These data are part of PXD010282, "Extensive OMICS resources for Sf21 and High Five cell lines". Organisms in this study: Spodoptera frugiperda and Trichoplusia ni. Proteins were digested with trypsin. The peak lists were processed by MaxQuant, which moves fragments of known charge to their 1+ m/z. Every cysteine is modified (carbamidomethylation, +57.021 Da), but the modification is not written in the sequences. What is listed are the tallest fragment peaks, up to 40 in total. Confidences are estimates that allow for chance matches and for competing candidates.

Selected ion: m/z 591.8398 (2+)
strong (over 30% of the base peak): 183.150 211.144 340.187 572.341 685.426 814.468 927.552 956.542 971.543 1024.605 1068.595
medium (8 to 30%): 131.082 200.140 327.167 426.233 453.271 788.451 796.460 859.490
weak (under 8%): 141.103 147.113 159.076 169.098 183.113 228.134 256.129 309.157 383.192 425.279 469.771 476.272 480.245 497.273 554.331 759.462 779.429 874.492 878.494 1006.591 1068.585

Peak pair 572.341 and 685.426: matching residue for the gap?
Between the peaks lies a gap of 113.085, matching leucine or isoleucine (L/I), for which the residue mass is 113.084.

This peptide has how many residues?
It has 11 residues.

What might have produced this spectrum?
SAPLEIPTQVK
How sure: high, 99%

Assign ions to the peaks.
131.082 [a2], 141.103 [internal-AP-CO], 147.113 [y1], 159.076 [b2], 169.098 [internal-AP], 183.150 [internal-PL-CO], 211.144 [internal-PL], 228.134 [a3], 256.129 [b3], 309.157 [internal-PTQ-H2O], 327.167 [internal-PTQ], 340.187 [internal-PLE], 426.233 [internal-PTQV], 453.271 [internal-PLEI], 480.245 [b5-H2O], 554.331 [y5-H2O], 572.341 [y5], 685.426 [y6], 796.460 [y7-H2O], 814.468 [y7], 927.552 [y8], 1006.591 [y9-H2O], 1024.605 [y9]